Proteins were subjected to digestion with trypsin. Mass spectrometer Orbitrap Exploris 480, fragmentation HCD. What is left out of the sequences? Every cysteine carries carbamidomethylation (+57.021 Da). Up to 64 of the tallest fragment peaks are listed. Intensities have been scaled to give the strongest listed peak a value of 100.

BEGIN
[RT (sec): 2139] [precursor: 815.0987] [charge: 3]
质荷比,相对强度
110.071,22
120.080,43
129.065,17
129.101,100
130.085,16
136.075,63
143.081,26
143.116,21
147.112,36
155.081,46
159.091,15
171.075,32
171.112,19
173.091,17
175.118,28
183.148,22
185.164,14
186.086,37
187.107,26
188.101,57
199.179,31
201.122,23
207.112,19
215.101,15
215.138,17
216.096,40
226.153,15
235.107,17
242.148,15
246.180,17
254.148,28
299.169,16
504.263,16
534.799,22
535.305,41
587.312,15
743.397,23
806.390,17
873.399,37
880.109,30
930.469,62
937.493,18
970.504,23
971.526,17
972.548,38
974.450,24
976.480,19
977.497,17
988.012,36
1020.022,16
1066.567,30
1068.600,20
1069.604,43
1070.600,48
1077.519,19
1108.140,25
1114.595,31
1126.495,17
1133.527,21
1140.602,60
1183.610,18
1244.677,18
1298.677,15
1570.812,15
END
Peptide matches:
* NTPGVTGFVGSGTKPIPLTDEEVK | good, 90%
Modified residues: none; Theoretical neutral mass: 2442.2642 Da; Mass error: +4.1 ppm; Backbone bonds with an ion: 9 of 23; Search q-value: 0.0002; Precursor neutral mass: 2442.274 Da
Peak annotations:
- 147.112: y1+
- 246.180: y2+
- 504.263: y4+
- 1140.602: y10+
- 1570.812: y15+
- 937.493: y18++
- 988.012: y19++
- 1114.595: y22++
- 743.397: y22+++
- 216.096: b2+
- 930.469: b10+
- 970.504: b20++
- 129.101: y1-H2O+
- 130.085: y1-NH3+
- 188.101: a2+
- 254.148: internal PGV
- 120.080: imm. F